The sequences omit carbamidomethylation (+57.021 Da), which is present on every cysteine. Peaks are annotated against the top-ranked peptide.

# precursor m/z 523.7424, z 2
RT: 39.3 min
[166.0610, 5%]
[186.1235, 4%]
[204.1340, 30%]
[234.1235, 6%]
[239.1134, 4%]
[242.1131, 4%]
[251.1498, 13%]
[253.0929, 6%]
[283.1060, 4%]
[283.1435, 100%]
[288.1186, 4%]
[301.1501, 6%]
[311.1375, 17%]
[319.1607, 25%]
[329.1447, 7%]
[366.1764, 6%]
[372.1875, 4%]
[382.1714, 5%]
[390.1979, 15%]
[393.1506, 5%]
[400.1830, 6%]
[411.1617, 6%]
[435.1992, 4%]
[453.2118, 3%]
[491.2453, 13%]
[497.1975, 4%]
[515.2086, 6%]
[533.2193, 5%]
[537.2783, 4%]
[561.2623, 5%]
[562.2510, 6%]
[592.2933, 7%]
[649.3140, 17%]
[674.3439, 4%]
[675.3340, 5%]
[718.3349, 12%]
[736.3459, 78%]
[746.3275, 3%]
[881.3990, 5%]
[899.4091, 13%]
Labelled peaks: 186.1235 = y2-H2O | 204.1340 = y2 | 283.1435 = a2 | 288.1186 = TAD internal | 301.1501 = y3-H2O | 311.1375 = b2 | 319.1607 = y3 | 372.1875 = y4-H2O | 390.1979 = y4 | 491.2453 = y5 | 592.2933 = y6 | 649.3140 = y7 | 718.3349 = y8-H2O | 736.3459 = y8 | 881.3990 = y9-H2O | 899.4091 = y9
Peptide: FYSGTTADGK (firm)
PTMs: none; Matched intensity: 74%; Cleavages seen: 8 of 9; Protein's organism: Ruegeria pomeroyi; Precursor neutral mass: 1045.470 Da

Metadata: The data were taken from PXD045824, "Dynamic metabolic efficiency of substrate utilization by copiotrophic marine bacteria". Organisms in this study: Alteromonas macleodii and Ruegeria pomeroyi DSS-3. Sample details: strain: DSS-3; material: cells; medium: acetate. Digestion of the proteins employed trypsin. Data were collected on Orbitrap Fusion.